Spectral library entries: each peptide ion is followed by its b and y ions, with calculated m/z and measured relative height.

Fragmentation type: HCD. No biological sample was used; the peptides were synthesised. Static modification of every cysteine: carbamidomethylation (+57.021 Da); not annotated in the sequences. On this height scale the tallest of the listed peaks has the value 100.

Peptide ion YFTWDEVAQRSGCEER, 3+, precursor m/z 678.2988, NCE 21
  311.139 (19) b2
  412.187 (7) b3
  447.198 (1) y7(2+)
  511.228 (2) y8(2+)
  546.746 (4) y9(2+)
  596.280 (3) y10(2+)
  660.802 (5) y11(2+)
  718.315 (18) y12(2+)
  811.355 (26) y13(2+)
  861.879 (100) y14(2+)
  935.413 (8) y15(2+)

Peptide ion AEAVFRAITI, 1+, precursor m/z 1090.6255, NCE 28
  272.124 (12) b3
  371.193 (12) b4
  518.261 (5) b5
  573.372 (5) y5
  674.362 (39) b6
  720.440 (6) y6
  745.399 (9) b7
  858.483 (14) b8
  890.546 (100) y8
  959.531 (19) b9

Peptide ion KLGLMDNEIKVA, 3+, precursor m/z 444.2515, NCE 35
  189.123 (18) y2
  242.186 (51) b2
  299.208 (13) b3
  317.218 (82) y3
  329.683 (3) b6(2+)
  412.292 (100) b4
  430.302 (38) y4
  543.332 (31) b5
  559.345 (10) y5
  658.359 (33) b6
  673.388 (5) y6
  772.402 (21) b7
  788.415 (3) y7
  901.445 (10) b8
  1014.529 (5) b9

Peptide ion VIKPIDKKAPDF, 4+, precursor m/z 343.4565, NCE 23
  166.086 (48) y1
  213.160 (6) b2
  281.113 (4) y2
  353.200 (7) y6(2+)
  364.238 (4) b10(3+)
  378.166 (4) y3
  386.889 (9) y10(3+)
  402.580 (76) b11(3+)
  410.714 (3) y7(2+)
  424.583 (100) y11(3+)
  449.203 (2) y4
  461.808 (3) b8(2+)
  467.256 (2) y8(2+)
  515.782 (88) y9(2+)
  545.853 (2) b10(2+)
  577.298 (2) y5
  579.830 (22) y10(2+)
  666.419 (1) b6
  705.393 (1) y6
  820.420 (4) y7

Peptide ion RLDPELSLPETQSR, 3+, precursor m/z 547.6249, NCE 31
  175.119 (1) y1
  262.151 (1) y2
  306.161 (2) b5(2+)
  359.180 (44) y6(2+)
  362.703 (2) b6(2+)
  385.219 (15) b3
  390.210 (2) y3
  406.219 (4) b7(2+)
  415.722 (2) y7(2+)
  482.272 (3) b4
  491.257 (14) y4
  611.315 (26) b5
  620.300 (10) y5
  717.353 (100) y6
  724.399 (10) b6
  811.431 (26) b7
  830.437 (3) y7
  917.469 (4) y8
  924.515 (14) b8

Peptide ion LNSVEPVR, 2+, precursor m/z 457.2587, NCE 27
  175.119 (7) y1
  228.134 (34) b2
  315.166 (10) b3
  343.695 (2) y6(2+)
  371.240 (38) y3
  400.717 (3) y7(2+)
  500.283 (61) y4
  599.351 (27) y5
  686.383 (100) y6
  800.426 (31) y7

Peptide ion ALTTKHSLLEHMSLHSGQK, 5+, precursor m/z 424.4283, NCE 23
  147.113 (22) y1
  185.128 (89) b2
  278.646 (22) y5(2+)
  332.193 (22) y3
  335.188 (11) y6(2+)
  342.171 (22) y9(3+)
  378.704 (22) y7(2+)
  419.225 (89) y4
  422.880 (22) y11(3+)
  444.224 (56) y8(2+)
  460.575 (22) y12(3+)
  483.922 (11) b13(3+)
  489.586 (44) y13(3+)
  535.272 (100) y14(3+)
  556.284 (22) y5
  577.275 (44) y10(2+)
  577.970 (44) y15(3+)
  611.653 (33) y16(3+)
  633.817 (67) y11(2+)
  645.335 (33) y17(3+)
  669.368 (11) y6
  690.359 (33) y12(2+)
  756.400 (22) y7
  802.404 (22) y14(2+)

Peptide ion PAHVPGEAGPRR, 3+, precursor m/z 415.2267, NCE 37
  169.097 (3) b2
  175.119 (16) y1
  243.151 (1) y4(2+)
  278.669 (19) y5(2+)
  306.156 (13) b3
  343.191 (1) y6(2+)
  371.701 (5) y7(2+)
  405.224 (2) b4
  420.228 (100) y8(2+)
  428.273 (1) y3
  469.762 (16) y9(2+)
  485.294 (2) y4
  538.291 (1) y10(2+)
  556.331 (5) y5
  573.810 (1) y11(2+)
  685.374 (2) y6
  742.395 (5) y7
  839.448 (12) y8

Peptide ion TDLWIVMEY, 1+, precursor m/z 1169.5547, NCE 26
  330.166 (28) b3
  516.245 (78) b4
  541.233 (7) y4
  629.329 (100) b5
  728.398 (81) b6
  859.438 (34) b7
  988.481 (29) b8

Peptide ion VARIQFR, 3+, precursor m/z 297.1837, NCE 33
  171.113 (2) b2
  175.119 (50) y1
  322.187 (20) y2
  327.214 (3) b3
  360.219 (10) y5(2+)
  395.738 (100) y6(2+)
  450.246 (31) y3
  563.330 (54) y4